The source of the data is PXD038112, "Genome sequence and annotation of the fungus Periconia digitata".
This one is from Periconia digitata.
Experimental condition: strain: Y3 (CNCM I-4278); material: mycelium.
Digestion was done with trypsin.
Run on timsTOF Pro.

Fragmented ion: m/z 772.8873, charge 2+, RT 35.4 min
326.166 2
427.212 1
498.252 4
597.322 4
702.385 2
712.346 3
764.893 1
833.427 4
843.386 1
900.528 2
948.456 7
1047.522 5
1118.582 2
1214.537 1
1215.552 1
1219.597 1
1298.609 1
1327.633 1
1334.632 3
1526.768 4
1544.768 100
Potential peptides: {"PLDTAVDMGQWLAK": "secure, 99%"}
Calculated monoisotopic mass: 1543.7705 Da
Mass error: -6.7 ppm
Bond coverage: 9 of 13
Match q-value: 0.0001
Organism: Periconia digitata
Neutral mass: 1543.760 Da
Peaks accounted for:
1544.768 → parent+
948.456 → y8+
1047.522 → y9+
498.252 → b5+
833.427 → y7+
597.322 → b6+
712.346 → b7+
1334.632 → y12+
702.385 → y6+
326.166 → b3+
1118.582 → y10+
843.386 → b8+
1219.597 → y11+
427.212 → b4+
1327.633 → b12+
1214.537 → b11+